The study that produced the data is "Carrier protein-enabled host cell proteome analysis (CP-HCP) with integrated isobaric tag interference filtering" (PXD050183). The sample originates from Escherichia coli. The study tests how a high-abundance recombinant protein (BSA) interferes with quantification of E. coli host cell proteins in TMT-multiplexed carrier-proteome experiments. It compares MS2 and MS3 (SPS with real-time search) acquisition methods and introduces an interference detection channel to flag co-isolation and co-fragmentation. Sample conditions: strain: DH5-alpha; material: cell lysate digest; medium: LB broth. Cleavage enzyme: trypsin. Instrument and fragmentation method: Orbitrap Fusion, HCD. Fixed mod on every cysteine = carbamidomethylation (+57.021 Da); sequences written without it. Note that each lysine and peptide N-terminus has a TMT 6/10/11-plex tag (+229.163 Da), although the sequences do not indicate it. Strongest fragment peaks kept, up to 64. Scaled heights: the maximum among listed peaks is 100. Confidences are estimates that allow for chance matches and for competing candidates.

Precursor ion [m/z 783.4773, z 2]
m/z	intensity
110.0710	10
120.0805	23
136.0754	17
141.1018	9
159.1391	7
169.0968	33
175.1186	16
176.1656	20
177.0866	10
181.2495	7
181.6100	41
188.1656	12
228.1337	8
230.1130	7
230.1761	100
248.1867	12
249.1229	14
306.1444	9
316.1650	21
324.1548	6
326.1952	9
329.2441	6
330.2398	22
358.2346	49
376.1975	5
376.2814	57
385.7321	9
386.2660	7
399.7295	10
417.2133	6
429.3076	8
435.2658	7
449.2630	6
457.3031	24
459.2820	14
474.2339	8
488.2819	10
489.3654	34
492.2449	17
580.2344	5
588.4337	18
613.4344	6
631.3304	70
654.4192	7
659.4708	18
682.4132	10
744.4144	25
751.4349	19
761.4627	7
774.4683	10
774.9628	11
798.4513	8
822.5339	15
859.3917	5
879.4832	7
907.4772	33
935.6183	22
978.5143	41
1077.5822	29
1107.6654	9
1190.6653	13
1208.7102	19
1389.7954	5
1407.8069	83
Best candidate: QTGDLYAVLK - very strong
Mods: only the fixed ones
Precursor error: +10.9 ppm
Explained intensity: 45%
Bond coverage: 8 of 9
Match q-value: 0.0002
Protein match: Curved DNA-binding protein (cbpA, Q7AFV7)
Neutral mass: 1564.940 Da
Residues the ladder does not order: G3-D4
Annotation:
136.0754: imm(Y)
330.2398: a1
358.2346: b1
376.2814: y1
459.2820: b2
489.3654: y2
588.4337: y3
631.3304: b4
659.4708: y4
744.4144: b5
774.4683: parent-H2O++
774.9628: parent-NH3++
822.5339: y5
879.4832: a6
907.4772: b6
935.6183: y6
978.5143: b7
1077.5822: b8
1107.6654: y8
1190.6653: b9
1208.7102: y9